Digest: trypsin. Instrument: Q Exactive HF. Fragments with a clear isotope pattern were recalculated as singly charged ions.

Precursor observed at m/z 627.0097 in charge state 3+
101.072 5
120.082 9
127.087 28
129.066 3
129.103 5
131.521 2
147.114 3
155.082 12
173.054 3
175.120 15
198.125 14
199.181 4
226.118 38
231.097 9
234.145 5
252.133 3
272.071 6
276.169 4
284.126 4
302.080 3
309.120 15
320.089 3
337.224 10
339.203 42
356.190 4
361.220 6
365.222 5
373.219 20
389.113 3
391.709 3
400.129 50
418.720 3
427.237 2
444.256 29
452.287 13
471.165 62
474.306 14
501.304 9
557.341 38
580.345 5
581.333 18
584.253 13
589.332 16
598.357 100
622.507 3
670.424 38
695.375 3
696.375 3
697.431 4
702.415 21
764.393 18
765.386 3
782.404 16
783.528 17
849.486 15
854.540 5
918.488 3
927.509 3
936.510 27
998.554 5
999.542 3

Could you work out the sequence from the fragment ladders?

The uncharged mass of the precursor at m/z 627.0097 (3+) is 1878.007 Da.

We read the y series from the C-terminus, starting from water plus a proton (19.018):
y1 147.114: +128.096 = K
y2 234.145: +87.031 = S
y(n) 501.304: +267.159 = an unread stretch
y(n) 598.357: +97.053 = P
y(n) 697.431: +99.074 = V
y(n) 927.509: +230.078 = a gap (could be E + T, in either order)
y(n) 998.554: +71.045 = A
Delta mass, final y ion to intact peptide (MH+): 880.46 = an unread stretch

For the b series, read from the N-terminus and start from a proton (1.007):
b1 155.082: +154.075 = P with the terminal +57.02
b2 226.118: +71.036 = A
b3 339.203: +113.085 = L/I
b4 452.287: +113.084 = L/I
b5 581.333: +129.046 = E
b6 695.375: +114.042 = N
b7 782.404: +87.029 = S

The complement of y 998.554 lies 99.06 from b 782.404: V

Sequence with mass gaps: [Carbamidomethyl]-PALLENSVA{230.078}VP{267.159}SK. L stands for leucine or isoleucine, which have the same mass.

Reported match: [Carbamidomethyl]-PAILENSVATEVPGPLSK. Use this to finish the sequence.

Gap 230.078 -> TE (230.090)
Gap 267.159 -> GPL (267.158)
Calculated mass 1878.010 Da; observed 1878.007 Da.

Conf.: 90%
Annotation:
  147.114 y1+ +K
  234.145 y2+ +S
  501.304 y5+ +GPL
  598.357 y6+ +P
  697.431 y7+ +V
  927.509 y9+ +TE
  998.554 y10+ +A
  155.082 b1+ +[Carbamidomethyl]-P
  226.118 b2+ +A
  339.203 b3+ +I
  452.287 b4+ +L
  581.333 b5+ +E
  695.375 b6+ +N
  782.404 b7+ +S
  129.103 y1-H2O+
  580.345 y6-H2O+
  764.393 b7-H2O+
  765.386 b7-NH3+
  127.087 a1+
  198.125 a2+
  231.097 TE internal
  252.133 PGP internal